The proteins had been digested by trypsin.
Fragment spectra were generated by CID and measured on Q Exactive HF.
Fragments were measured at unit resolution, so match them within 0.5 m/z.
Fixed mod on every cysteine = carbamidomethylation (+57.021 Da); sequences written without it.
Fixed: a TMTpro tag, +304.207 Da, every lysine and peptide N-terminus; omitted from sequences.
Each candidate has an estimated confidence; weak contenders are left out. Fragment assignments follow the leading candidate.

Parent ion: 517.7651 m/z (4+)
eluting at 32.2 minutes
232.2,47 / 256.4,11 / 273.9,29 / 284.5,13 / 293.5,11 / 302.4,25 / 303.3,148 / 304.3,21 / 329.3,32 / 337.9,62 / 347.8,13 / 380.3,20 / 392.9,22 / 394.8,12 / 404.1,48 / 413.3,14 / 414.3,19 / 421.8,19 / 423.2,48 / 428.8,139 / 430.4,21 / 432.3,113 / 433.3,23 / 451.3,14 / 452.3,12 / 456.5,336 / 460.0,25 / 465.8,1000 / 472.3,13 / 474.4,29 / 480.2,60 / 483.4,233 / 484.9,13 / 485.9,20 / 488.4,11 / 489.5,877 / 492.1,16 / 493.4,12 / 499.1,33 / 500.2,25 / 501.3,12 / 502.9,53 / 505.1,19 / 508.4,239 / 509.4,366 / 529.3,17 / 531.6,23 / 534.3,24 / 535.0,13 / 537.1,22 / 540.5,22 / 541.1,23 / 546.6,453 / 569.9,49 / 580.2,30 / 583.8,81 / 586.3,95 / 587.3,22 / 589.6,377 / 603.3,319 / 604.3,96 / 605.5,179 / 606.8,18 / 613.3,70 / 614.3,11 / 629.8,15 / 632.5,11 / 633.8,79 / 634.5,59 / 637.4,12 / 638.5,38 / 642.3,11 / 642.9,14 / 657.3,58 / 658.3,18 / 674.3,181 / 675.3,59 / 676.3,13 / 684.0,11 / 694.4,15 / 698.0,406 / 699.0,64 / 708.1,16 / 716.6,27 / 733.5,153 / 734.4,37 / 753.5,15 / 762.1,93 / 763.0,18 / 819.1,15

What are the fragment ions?
y2 +GR at 232.2, y3 +A at 303.3, y4 +E at 432.3, y6 +GN at 603.3, y7 +A at 674.3, y9++ +GQ at 430.4, y13++ at 638.5, y15++ +GV at 716.6, b2 +FG at 509.4, b9++ at 605.5, b11++ +GQ at 698.0, b12++ +A at 733.5, b12+++ at 489.5, b13++ +G at 762.1, b13+++ at 508.4, b15+++ +NE at 589.6, y6-NH3 at 586.3, y10++ or b6++ at 465.8, b14+++ or y5 at 546.6, y4 13C at 433.3, y6-NH3 13C at 587.3, y6 13C at 604.3, y7 13C at 675.3

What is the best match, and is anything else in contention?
{"FGQGVHHAAGQAGNEAGR": 0.99}

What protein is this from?
Suprabasin (SBSN, Q6UWP8), residues 170 to 187.

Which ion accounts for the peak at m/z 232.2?
The ion y2 gives the peak at m/z 232.2; it corresponds to the last 2 residues (GR), charge 1+.

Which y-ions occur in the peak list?
y2, y3, y4, y6, y7, y9, y13 and y15.

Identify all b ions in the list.
b2, b9, b11, b12, b13 and b15.